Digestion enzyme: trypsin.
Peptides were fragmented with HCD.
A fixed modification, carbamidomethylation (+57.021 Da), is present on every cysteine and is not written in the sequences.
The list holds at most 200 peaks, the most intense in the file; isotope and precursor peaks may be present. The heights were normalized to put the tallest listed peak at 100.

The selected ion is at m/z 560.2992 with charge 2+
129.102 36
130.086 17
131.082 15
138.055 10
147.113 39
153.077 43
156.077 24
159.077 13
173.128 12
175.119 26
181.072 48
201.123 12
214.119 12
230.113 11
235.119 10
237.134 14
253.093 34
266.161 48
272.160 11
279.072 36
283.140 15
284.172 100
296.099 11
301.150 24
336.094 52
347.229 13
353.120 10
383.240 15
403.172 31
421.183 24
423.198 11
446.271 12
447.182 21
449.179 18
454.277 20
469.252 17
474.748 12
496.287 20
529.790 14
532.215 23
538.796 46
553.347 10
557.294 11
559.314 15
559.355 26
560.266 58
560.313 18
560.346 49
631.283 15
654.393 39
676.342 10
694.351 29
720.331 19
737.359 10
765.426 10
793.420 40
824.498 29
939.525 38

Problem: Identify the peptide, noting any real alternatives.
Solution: {"[Carbamyl]-HDGITVAVHK": "99%"}

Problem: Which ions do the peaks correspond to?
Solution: 284.172 = y2 | 266.161 = y2-H2O | 181.072 = b1 | 153.077 = a1 | 654.393 = y6 | 147.113 = y1 | 939.525 = y9 | 129.102 = y1-H2O | 824.498 = y8 | 454.277 = y4 | 130.086 = y1-NH3 | 383.240 = y3 | 296.099 = b2 | 272.160 = internal-GIT | 553.347 = y5 | 737.359 = b7 | 353.120 = b3

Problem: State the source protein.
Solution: Ragulator complex protein LAMTOR5 (LAMTOR5, O43504), residues 79 to 88.